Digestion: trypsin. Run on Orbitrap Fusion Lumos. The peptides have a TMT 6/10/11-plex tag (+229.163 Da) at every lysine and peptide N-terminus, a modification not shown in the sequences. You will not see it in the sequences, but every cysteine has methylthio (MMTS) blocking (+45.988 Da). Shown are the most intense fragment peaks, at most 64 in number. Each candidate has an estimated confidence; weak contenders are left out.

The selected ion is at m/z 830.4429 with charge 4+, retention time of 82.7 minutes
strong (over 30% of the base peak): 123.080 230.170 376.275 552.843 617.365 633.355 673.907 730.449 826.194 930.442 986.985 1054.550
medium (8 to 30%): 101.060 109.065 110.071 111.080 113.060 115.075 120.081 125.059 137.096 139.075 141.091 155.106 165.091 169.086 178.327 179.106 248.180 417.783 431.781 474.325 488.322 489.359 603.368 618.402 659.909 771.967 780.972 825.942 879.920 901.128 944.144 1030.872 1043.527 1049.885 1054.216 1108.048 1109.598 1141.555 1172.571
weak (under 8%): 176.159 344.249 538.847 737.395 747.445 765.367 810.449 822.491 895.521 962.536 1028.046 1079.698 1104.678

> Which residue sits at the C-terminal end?
K, lysine.

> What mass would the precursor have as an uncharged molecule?
With 1.00728 as the proton mass, (m/z − 1.00728) × 4 = 3317.742 Da.

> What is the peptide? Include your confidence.
KQFLEELLTTQCDRFSQEEIK (very likely)

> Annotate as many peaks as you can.
y1 (376.275) | y2 (489.359) | y3 (618.402) | y4 (747.445) | y6 (962.536) | y7 (1109.598) | y8²⁺ (633.355) | y10²⁺ (765.367) | y12²⁺ (879.920) | y13²⁺ (930.442) | y14²⁺ (986.985) | y15²⁺ (1043.527) | y16²⁺ (1108.048) | y17²⁺ (1172.571) | b3²⁺ (431.781) | b4²⁺ (488.322) | b5 (1104.678) | b5²⁺ (552.843) | b6²⁺ (617.365) | b7²⁺ (673.907) | b8²⁺ (730.449) | b9²⁺ (780.972) | b11²⁺ (895.521) | b14³⁺ (737.395) | b18³⁺ (901.128) | b19³⁺ (944.144) | b9-H2O²⁺ (771.967) | b10-H2O²⁺ (822.491) | parent-H2O⁴⁺ (825.942) | parent-NH3⁴⁺ (826.194) | imm(F) (120.081) | tag ion (230.170)

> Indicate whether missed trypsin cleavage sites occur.
It contains 2, located after K1 and R14.

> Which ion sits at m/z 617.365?
m/z 617.365 is due to b6²⁺, that is, the first 6 residues (KQFLEE), charge 2+.

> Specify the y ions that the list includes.
y1, y2, y3, y4, y6, y7, y8, y10, y12, y13, y14, y15, y16 and y17.

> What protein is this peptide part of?
Myosin regulatory light chain 11 (Myl11, P97457), residues 117 to 137; number of other genes with the same peptide: 1.